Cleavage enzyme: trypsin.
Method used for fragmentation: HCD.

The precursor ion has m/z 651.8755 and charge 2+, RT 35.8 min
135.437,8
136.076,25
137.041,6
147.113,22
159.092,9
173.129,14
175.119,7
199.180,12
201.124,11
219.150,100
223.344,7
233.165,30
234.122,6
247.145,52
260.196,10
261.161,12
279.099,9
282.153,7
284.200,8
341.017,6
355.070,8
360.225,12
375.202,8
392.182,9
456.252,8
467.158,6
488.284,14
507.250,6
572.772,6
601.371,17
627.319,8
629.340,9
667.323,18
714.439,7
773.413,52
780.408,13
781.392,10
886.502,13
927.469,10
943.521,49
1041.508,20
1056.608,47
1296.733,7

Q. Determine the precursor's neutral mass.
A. It is 1301.736 Da, since (m/z − 1.00728) × 2 gives that value.

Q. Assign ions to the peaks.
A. 219.15 (a2), 773.41 (y7), 247.15 (b2), 943.52 (b9), 1056.61 (y10), 147.11 (y1), 601.37 (y5), 488.28 (y4), 886.50 (y8), 360.23 (b3), 284.20 (LGL internal)

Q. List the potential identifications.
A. FVLGLGDIQNVK [secure]

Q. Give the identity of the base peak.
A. The ion observed at m/z 219.150 is a2. It represents the first 2 residues (FV), charge 1+, minus CO.

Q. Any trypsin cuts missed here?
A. It has none.

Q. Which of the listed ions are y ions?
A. y1, y4, y5, y7, y8 and y10.